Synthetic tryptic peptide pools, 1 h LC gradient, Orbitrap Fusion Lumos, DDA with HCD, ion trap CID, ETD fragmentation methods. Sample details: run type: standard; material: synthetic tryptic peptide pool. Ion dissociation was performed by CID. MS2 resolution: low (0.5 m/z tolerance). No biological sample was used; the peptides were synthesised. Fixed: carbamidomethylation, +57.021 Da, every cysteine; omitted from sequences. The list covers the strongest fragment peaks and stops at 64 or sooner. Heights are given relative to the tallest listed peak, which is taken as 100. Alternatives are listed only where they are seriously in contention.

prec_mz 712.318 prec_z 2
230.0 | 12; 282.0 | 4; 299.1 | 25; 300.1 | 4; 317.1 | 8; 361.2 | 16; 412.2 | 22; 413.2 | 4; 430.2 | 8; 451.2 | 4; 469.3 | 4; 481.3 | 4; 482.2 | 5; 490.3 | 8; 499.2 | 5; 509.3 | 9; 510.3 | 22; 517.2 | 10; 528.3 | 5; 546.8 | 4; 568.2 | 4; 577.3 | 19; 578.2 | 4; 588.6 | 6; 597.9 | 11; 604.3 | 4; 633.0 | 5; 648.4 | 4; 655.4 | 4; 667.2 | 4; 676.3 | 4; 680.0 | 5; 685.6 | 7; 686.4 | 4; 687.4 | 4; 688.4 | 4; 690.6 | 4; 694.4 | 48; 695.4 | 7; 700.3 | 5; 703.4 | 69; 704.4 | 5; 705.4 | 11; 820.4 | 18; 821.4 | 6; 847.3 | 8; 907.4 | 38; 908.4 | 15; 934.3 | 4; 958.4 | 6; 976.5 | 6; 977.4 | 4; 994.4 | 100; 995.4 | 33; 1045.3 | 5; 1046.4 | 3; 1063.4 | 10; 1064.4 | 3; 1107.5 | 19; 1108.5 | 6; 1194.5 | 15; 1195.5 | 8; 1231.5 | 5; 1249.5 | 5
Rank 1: NDSLSSDQSESVR
Reliability: 0.99
PTMs: none
Formula: C54H90N18O27
Matched intensity: 74%
Cleavages seen: 11 of 12
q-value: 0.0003
Precursor neutral mass: 1422.621 Da
Residues the ladder does not order: S11-V12
Identified fragments:
| m/z | ion |
|---|---|
| 230.0 | b_2 |
| 299.1 | b_3-H2O |
| 317.1 | b_3 |
| 361.2 | y_3 |
| 412.2 | b_4-H2O |
| 430.2 | b_4 |
| 490.3 | y_4 |
| 499.2 | b_5-H2O |
| 517.2 | b_5 |
| 577.3 | y_5 |
| 578.2 | y_5 isotope |
| 597.9 | y_11^2 |
| 604.3 | b_6 |
| 655.4 | y_12^2 |
| 688.4 | y_6-NH3 |
| 703.4 | p-H2O^2 |
| 705.4 | y_6 |
| 820.4 | y_7 |
| 821.4 | y_7 isotope |
| 847.3 | b_8 |
| 907.4 | y_8 |
| 908.4 | y_8 isotope |
| 934.3 | b_9 |
| 976.5 | y_9-H2O |
| 994.4 | y_9 |
| 995.4 | y_9 isotope |
| 1045.3 | b_10-H2O |
| 1063.4 | b_10 |
| 1064.4 | b_10 isotope |
| 1107.5 | y_10 |
| 1108.5 | y_10 isotope |
| 1194.5 | y_11 |
| 1195.5 | y_11 isotope |
| 1231.5 | b_12-H2O |
| 1249.5 | b_12 |